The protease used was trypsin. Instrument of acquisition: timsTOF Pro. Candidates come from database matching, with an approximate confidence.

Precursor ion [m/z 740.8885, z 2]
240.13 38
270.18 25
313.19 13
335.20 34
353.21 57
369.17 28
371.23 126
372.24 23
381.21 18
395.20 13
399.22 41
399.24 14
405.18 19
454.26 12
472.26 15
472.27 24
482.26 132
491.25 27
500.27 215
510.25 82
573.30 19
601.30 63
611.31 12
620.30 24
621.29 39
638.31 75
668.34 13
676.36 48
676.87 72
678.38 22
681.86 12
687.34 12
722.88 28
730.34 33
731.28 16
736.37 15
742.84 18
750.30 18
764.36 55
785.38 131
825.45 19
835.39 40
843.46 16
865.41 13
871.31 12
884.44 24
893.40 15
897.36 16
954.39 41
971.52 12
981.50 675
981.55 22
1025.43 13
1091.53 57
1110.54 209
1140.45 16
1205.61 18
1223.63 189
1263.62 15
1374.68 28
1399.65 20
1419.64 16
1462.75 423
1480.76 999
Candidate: EKLEPVFQEYAK, 99%
Elemental formula: C69H105N15O21
Precursor error: +1.0 ppm
Matched intensity: 73%
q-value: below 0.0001
Observed mass: 1479.762 Da
Fragment assignments:
y3+ 381.21
y4+ 510.25
y5+ 638.31
y6+ 785.38
y7+ 884.44
y8+ 981.50
y8++ 491.25
y9+ 1110.54
y10+ 1223.63
y11++ 676.36
b3+ 371.23
b4+ 500.27
b7+ 843.46
b8+ 971.52
b10+ 1263.62
y5-H2O+ 620.30
y5-NH3+ 621.29
y10-H2O+ 1205.61
b2-H2O+ 240.13
b4-H2O+ 482.26
b6-H2O+ 678.38
b7-H2O+ 825.45
a4+ 472.27
precursor+ 1480.76
internal-PVFQE 601.30
internal-PVFQEY 764.36
y11++ iso1 676.87